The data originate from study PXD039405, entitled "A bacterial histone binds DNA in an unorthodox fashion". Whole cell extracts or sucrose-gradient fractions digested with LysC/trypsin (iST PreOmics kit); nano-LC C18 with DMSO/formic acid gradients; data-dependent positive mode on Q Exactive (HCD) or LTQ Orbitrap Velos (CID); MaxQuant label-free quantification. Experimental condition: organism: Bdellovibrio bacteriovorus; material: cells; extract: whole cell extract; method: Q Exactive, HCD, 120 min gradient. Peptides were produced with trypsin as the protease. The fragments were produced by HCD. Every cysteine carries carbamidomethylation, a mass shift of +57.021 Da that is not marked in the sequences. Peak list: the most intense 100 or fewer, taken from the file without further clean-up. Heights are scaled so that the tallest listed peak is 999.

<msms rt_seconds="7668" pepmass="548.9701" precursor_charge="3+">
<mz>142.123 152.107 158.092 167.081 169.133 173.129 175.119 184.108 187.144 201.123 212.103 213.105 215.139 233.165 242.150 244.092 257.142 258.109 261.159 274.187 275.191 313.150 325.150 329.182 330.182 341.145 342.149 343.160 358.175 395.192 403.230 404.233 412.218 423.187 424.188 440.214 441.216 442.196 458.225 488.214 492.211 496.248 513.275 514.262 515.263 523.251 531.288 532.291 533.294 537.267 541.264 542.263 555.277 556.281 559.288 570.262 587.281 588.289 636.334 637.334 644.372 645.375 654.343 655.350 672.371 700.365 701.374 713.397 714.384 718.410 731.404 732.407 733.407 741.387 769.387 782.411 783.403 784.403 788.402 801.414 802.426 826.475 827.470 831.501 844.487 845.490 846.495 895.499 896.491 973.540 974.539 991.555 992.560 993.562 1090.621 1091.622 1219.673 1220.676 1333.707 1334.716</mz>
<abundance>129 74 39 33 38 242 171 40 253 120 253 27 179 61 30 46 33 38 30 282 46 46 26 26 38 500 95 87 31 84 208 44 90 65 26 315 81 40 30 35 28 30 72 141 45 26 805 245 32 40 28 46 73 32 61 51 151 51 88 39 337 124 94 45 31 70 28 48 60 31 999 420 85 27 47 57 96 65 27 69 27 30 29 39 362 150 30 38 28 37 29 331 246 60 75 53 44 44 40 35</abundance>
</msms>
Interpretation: LTPNEVFLSIQEVR
Probability correct: 99%
Other contenders: none
Molecular formula: C74H121N19O23
Calculated mass: 1643.8883 Da
Mass error: +0.1 ppm
Explained intensity: 88%
Source protein: Small ribosomal subunit protein uS3 (rpsC, Q6MJ20)
Fragment matches:
m/z 731.40: y6
m/z 531.29: y4
m/z 341.15: internal-PNE
m/z 732.41: y6 13C
m/z 844.49: y7
m/z 644.37: y5
m/z 991.56: y8
m/z 440.21: internal-PNEV
m/z 274.19: y2
m/z 187.14: a2
m/z 212.10: internal-PN
m/z 992.56: y8 13C
m/z 532.29: y4 13C
m/z 173.13: internal-LS-CO
m/z 403.23: y3
m/z 215.14: b2
m/z 175.12: y1
m/z 587.28: internal-PNEVF
m/z 845.49: y7 13C
m/z 514.26: y4-NH3
m/z 645.38: y5 13C
m/z 201.12: internal-LS
m/z 783.40: b7-H2O
m/z 342.15: internal-PNE 13C
m/z 654.34: b6
m/z 636.33: b6-H2O
m/z 343.16: internal-NEV
m/z 733.41: y6 13C2
m/z 441.22: internal-PNEV 13C
m/z 1090.62: y9
m/z 555.28: b5
m/z 513.28: y4-H2O
m/z 700.37: internal-PNEVFL
m/z 801.41: b7
m/z 784.40: b7-H2O 13C
m/z 233.17: internal-FL-CO
m/z 714.38: y6-NH3
m/z 993.56: y8 13C2
m/z 1091.62: y9 13C
m/z 588.29: internal-PNEVF 13C
m/z 713.40: y6-H2O
m/z 275.19: y2 13C
m/z 244.09: internal-NE
m/z 313.15: internal-TPN
m/z 515.26: y4-NH3 13C
m/z 655.35: b6 13C
m/z 1220.68: y10 13C
m/z 404.23: y3 13C
m/z 1219.67: y10
m/z 1333.71: y11
m/z 442.20: internal-TPNE
m/z 184.11: internal-PN-CO
m/z 537.27: b5-H2O
m/z 158.09: y1-NH3
m/z 637.33: b6-H2O 13C
m/z 258.11: internal-QE
m/z 973.54: y8-H2O
m/z 1334.72: y11 13C
m/z 257.14: y4-H2O++
m/z 533.29: y4 13C2
m/z 556.28: b5 13C
m/z 242.15: internal-IQ
m/z 261.16: internal-FL
m/z 458.23: internal-SIQE
m/z 826.48: y7-H2O
m/z 846.50: y7 13C2
m/z 974.54: y8-H2O 13C
m/z 896.49: b8-H2O
m/z 701.37: internal-PNEVFL 13C
m/z 213.11: internal-PN 13C
m/z 329.18: internal-SIQ
m/z 325.15: internal-NEV-H2O